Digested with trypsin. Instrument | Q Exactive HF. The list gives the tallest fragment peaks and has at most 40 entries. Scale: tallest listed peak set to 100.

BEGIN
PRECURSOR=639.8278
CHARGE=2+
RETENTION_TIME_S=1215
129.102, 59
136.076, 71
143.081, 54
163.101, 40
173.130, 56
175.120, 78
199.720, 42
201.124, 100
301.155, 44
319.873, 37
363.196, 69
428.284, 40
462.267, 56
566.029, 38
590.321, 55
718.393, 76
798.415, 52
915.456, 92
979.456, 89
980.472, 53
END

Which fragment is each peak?
a2 at 173.130 | y1 at 175.120 | b2 at 201.124 | y3 at 363.196 | y4 at 462.267 | y5 at 590.321 | y6 at 718.393 | y8 at 979.456

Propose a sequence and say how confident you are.
ISVNM(ox)QQVTSR (confidence 99%)

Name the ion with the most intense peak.
The signal at m/z 201.124 corresponds to b2, namely the first 2 residues (IS), charge 1+.